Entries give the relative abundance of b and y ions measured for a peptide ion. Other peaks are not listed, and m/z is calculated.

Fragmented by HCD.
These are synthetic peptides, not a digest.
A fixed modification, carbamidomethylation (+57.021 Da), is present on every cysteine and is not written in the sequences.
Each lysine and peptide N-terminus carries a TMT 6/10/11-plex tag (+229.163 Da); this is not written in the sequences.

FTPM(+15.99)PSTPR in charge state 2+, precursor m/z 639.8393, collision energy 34
175.119 27 y1
272.172 40 y2
373.219 13 y3
377.239 100 b1
478.286 100 b2
557.304 33 y5
722.374 27 b4
801.392 20 y7
902.440 13 y8
1007.507 7 b7

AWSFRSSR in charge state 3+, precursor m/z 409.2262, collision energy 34
175.119 100 y1
262.151 10 y2
301.207 38 b1
326.680 5 y5++
349.183 40 y3
370.196 4 y6++
439.248 6 b5++
463.236 15 y7++
482.764 2 b6++
487.287 28 b2
505.284 2 y4
526.280 10 b7++
574.319 36 b3
721.387 3 b4
739.385 4 y6
925.464 1 y7

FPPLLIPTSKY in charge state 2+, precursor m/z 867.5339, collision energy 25
377.239 60 b1
474.291 5 b2
539.339 1 y2
626.371 1 y3
679.418 100 y10++
684.428 3 b4
776.997 7 b10++
797.512 6 b5
824.472 28 y5
910.596 13 b6
937.556 6 y6
1050.640 3 y7
1260.776 3 y9
1357.829 21 y10

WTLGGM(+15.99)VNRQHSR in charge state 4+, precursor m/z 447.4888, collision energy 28
175.119 3 y1
262.151 2 y2
342.188 1 y5++
348.510 3 y8+++
367.517 5 y9+++
386.525 17 y10+++
399.210 10 y3
416.250 9 b1
424.219 3 y11+++
448.744 17 y7++
517.297 68 b2
522.262 7 y8++
538.279 1 b12+++
550.773 15 y9++
579.283 100 y10++
630.381 8 b3
635.825 8 y11++
687.403 2 b4
744.424 3 b5

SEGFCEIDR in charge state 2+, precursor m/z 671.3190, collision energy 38
175.119 100 y1
290.146 6 y2
317.202 12 b1
403.230 15 y3
446.245 13 b2
503.266 12 b3
532.273 3 y4
650.335 18 b4
692.303 2 y5
810.365 9 b5
839.372 1 y6
896.393 9 y7
939.408 17 b6
1025.436 3 y8
1052.492 2 b7
1167.519 10 b8

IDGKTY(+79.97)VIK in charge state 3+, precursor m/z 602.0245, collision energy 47
343.254 42 b1
376.276 100 y1
436.784 5 b4++
458.281 90 b2
487.308 15 b5++
489.360 44 y2
515.303 8 b3
588.428 19 y3
608.823 8 b6++
645.385 1 y6++
673.896 7 y7++
714.899 2 b8++
731.410 2 y8++
831.458 5 y4
872.561 2 b4
932.506 7 y5